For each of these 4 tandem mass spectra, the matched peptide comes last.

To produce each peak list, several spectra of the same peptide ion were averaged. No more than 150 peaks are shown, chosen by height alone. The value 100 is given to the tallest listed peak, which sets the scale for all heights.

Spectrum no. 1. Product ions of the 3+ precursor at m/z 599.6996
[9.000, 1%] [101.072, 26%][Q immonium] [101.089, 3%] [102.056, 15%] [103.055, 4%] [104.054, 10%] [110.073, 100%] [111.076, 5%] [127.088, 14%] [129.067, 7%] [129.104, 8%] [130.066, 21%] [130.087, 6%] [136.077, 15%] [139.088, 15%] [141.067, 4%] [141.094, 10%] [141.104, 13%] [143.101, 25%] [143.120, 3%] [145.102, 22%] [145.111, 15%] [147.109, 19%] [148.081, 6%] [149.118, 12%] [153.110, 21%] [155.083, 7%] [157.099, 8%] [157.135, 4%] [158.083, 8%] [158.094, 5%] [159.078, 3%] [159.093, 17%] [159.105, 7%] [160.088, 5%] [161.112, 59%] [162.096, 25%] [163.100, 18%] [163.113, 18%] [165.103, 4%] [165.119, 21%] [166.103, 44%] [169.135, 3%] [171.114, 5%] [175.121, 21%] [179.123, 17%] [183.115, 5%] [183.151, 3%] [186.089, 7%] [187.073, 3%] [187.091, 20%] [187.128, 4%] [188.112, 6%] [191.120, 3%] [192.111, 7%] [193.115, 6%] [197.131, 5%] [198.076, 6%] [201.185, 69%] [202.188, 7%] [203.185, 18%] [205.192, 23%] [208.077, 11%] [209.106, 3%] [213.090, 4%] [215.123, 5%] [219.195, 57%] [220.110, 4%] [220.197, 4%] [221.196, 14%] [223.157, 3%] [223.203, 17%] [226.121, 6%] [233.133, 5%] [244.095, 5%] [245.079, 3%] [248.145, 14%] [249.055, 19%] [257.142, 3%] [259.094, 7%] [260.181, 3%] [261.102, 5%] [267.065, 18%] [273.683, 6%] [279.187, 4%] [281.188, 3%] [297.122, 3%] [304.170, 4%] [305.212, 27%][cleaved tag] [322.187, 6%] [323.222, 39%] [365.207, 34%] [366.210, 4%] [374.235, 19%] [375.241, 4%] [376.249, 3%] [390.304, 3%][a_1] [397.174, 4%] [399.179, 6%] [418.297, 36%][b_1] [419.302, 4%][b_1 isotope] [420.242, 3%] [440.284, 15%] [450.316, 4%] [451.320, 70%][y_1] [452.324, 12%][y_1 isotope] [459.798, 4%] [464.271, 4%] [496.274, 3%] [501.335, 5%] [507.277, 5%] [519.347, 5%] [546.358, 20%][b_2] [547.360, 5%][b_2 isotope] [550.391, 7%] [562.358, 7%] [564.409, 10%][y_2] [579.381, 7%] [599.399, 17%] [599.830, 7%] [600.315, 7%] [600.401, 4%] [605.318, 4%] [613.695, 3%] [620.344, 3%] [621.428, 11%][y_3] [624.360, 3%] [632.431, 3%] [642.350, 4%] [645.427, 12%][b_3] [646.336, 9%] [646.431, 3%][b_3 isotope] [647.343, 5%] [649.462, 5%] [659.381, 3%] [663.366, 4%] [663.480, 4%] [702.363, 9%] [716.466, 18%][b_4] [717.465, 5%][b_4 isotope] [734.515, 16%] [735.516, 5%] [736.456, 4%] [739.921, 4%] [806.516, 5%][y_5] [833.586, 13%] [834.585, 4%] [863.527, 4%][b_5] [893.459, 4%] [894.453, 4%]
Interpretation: (itraq8)-LQVAFQGQGIK(itraq8) [probable, 90%]
Matched intensity: 16%

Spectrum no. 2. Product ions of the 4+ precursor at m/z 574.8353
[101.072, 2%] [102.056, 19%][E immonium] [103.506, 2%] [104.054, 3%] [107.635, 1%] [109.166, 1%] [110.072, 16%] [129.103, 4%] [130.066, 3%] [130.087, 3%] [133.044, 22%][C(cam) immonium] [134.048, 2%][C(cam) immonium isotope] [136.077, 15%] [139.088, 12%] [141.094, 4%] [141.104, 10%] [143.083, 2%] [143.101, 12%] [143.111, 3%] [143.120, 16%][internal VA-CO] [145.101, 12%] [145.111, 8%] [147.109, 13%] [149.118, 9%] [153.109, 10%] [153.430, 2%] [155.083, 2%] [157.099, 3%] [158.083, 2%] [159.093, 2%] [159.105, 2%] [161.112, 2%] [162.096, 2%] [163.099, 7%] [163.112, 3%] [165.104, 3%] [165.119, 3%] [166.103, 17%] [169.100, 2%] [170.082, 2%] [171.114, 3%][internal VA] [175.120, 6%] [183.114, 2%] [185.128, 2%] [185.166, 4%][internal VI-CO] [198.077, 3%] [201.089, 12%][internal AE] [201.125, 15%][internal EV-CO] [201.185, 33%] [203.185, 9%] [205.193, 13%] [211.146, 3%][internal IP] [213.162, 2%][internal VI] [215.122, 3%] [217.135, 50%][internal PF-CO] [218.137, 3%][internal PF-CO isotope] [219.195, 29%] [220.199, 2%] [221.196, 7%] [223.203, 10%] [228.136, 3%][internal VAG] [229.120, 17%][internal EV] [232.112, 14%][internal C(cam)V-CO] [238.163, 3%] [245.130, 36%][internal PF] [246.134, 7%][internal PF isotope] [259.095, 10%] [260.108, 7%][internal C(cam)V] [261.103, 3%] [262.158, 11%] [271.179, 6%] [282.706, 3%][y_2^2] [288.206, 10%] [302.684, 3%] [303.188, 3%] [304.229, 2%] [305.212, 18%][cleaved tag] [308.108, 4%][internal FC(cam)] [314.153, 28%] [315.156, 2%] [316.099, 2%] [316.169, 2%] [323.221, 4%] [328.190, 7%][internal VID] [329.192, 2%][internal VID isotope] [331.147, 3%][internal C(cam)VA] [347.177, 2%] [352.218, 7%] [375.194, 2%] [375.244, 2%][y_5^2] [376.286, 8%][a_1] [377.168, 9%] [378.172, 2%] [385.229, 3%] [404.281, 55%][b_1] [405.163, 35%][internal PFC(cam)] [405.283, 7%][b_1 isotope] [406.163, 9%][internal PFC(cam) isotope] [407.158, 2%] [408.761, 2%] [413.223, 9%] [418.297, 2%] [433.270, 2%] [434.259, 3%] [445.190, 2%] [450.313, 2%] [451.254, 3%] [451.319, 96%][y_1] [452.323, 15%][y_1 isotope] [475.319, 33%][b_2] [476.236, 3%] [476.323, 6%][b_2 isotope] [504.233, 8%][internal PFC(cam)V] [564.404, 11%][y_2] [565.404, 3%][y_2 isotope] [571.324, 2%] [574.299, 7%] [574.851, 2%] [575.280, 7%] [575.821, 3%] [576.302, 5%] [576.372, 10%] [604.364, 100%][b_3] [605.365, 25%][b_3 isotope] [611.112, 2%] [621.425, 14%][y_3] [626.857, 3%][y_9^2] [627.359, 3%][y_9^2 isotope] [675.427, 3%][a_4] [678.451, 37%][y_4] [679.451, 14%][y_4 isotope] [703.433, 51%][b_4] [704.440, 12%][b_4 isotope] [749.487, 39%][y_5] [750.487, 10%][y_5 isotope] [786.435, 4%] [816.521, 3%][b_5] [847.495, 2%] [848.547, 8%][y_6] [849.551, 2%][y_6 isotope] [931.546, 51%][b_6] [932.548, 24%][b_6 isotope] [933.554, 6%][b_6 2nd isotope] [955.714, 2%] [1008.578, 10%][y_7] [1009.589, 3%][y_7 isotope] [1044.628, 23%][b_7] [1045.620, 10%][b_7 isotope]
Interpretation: (itraq8)-VAEVIDIPFC(cam)VAGGIK(itraq8) [secure, 99%]
Matched intensity: 66%

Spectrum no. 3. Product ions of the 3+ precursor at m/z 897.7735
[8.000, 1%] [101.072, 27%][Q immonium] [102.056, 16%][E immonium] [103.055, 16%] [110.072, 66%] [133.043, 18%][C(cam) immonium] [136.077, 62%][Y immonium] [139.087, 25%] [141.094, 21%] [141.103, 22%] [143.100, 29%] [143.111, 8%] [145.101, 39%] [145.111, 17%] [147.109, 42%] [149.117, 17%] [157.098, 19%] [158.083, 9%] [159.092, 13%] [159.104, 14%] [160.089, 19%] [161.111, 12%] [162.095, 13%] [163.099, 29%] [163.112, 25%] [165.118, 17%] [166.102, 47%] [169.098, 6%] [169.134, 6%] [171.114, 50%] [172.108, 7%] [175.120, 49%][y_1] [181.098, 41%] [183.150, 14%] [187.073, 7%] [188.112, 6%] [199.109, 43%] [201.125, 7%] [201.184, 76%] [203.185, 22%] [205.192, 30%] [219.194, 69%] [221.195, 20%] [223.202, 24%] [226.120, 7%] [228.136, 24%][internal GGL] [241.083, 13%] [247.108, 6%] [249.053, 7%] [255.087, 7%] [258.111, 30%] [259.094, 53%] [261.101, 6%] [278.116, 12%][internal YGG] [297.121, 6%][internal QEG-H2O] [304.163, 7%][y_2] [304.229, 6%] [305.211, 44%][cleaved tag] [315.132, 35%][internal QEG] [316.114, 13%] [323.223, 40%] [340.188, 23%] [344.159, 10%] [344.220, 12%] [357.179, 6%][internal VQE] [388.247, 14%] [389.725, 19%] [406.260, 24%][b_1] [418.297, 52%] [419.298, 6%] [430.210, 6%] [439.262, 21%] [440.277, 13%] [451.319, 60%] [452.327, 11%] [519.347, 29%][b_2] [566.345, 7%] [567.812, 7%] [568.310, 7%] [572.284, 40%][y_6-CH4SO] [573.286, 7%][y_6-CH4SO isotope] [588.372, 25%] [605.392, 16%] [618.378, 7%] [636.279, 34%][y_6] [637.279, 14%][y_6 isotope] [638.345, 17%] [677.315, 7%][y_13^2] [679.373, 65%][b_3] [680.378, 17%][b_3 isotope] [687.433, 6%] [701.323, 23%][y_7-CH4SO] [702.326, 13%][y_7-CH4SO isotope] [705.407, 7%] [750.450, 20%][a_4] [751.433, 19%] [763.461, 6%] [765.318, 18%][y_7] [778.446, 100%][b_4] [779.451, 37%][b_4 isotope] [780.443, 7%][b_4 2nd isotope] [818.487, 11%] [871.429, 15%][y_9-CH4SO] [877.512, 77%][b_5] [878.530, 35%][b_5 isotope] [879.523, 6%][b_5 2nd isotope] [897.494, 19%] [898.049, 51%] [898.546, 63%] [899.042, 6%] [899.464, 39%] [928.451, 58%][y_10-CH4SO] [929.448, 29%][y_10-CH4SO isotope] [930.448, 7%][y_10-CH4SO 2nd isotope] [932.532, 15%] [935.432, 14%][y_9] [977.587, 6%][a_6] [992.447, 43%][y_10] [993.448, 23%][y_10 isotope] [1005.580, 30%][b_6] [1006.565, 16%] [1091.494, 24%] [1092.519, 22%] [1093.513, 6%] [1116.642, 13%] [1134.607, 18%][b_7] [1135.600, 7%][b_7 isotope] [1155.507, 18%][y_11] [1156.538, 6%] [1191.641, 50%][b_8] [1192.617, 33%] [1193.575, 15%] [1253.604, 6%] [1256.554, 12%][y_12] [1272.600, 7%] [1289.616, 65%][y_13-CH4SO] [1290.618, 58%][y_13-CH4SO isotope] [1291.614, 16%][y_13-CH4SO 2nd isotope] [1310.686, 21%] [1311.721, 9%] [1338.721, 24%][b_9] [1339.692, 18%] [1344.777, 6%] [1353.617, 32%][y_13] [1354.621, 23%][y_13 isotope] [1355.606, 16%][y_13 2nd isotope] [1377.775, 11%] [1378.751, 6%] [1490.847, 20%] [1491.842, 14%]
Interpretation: (itraq8)-TLC(cam)VVQEGFPTYGGLEGGAM(ox)ER [secure, 99%]
Matched intensity: 42%

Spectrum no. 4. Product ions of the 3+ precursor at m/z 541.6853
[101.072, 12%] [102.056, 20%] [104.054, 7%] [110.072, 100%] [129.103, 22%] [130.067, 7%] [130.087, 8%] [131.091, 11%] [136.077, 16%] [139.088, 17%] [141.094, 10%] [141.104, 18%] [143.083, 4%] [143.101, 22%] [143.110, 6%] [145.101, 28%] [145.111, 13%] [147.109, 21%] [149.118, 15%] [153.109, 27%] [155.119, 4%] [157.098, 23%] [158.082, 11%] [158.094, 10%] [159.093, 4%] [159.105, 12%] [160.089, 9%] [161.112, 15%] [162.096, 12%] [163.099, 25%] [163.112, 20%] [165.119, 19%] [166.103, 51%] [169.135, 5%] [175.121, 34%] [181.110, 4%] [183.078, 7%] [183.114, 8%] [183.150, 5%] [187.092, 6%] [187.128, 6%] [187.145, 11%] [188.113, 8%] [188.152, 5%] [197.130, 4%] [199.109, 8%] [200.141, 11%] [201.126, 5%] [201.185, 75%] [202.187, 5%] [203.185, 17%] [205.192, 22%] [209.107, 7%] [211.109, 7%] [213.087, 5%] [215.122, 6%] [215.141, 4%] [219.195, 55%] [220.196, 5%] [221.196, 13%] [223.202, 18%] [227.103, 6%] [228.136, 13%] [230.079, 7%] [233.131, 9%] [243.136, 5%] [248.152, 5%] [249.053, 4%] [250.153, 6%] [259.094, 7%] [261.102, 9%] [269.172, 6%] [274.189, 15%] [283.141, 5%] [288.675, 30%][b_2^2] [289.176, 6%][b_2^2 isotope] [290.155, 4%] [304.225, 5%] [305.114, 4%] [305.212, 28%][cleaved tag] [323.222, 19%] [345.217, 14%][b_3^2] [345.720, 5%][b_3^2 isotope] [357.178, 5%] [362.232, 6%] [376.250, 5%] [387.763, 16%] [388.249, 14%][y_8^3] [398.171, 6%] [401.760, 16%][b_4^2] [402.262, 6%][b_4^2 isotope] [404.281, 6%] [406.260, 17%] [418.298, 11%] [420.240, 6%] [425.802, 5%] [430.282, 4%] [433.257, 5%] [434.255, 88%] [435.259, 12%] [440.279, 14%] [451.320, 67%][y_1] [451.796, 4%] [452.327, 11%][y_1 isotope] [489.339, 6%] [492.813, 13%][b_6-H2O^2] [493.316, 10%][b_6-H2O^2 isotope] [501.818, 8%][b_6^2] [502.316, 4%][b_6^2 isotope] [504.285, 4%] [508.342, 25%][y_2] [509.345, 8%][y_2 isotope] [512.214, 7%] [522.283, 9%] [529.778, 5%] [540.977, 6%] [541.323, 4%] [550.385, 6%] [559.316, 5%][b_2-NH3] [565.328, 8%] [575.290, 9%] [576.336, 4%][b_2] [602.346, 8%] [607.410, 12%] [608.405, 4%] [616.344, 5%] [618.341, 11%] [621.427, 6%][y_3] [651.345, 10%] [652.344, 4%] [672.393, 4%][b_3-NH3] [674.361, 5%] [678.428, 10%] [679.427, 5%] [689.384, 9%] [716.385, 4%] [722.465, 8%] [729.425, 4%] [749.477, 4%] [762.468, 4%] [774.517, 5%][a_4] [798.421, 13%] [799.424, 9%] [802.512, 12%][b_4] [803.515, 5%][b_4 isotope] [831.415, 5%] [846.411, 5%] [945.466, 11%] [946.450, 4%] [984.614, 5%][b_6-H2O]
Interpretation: (itraq8)-RDLIVTIGK(itraq8) [probable, 90%]
Matched intensity: 17%

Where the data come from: This sample is of Escherichia coli origin. Fragmented using HCD.